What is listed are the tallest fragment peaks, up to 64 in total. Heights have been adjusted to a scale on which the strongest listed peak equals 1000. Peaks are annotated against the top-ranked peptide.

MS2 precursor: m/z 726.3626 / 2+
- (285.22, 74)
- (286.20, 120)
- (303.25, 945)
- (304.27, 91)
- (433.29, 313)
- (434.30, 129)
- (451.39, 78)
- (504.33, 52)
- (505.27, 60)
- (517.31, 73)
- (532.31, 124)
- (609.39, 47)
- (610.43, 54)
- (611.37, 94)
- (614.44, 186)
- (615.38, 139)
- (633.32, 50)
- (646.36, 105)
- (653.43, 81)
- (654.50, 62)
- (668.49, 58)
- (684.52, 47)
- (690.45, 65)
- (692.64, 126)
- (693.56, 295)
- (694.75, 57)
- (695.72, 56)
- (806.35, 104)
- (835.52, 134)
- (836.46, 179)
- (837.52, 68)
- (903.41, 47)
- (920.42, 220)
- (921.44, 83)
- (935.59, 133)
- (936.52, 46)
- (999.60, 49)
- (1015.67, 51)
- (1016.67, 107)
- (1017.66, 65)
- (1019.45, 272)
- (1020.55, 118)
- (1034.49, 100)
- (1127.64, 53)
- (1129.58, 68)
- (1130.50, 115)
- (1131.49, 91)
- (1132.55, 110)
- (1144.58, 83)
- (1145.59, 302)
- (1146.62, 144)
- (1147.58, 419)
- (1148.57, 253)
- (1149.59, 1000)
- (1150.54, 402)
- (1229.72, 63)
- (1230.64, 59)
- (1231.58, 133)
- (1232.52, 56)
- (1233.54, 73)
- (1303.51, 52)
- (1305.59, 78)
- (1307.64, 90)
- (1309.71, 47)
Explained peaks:
  303.25 y2 +QR
  517.31 y4 +VD
  806.35 y6 +C[Carbamidomethyl]E
  920.42 y7 +N
  1019.45 y8 +V
  433.29 b1 +[iTRAQ8plex]-Q
  532.31 b2 +V
  935.59 b5 +NC[Carbamidomethyl]E
  1034.49 b6 +V
  1149.59 b7 +D
  285.22 y2-H2O
  286.20 y2-NH3
  903.41 y7-NH3
  1132.55 b7-NH3
  504.33 a2
  646.36 y5 or b3
  921.44 y7 iso1
  936.52 b5 iso1
  1020.55 y8 iso1
  1150.54 b7 iso1
Top hit: [iTRAQ8plex]-QVNC[Carbamidomethyl]EVDQR
Est. probability: 99%
PTMs: an iTRAQ 8-plex tag on the N-terminus and carbamidomethylation on C4
Chemical formula: C51[13C]7H98N19[15N]O21S
Error: -2.4 ppm
Matched intensity: 49%
Backbone bonds with an ion: 6 of 8
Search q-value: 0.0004
Order not shown by the fragments: C4-E5, Q8-R9

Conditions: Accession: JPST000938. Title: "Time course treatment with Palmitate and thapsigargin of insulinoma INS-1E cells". In terms of species, the sample is from Rattus rattus. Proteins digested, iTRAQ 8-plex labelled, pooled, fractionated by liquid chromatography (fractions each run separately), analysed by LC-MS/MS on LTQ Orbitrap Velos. Sample details: material: INS-1E insulinoma cells; strain: INS-1E. Proteins were digested with trypsin. Peptides were fragmented with CID and the spectra were recorded on LTQ Orbitrap Velos. Fragment m/z values are accurate only to about 0.5.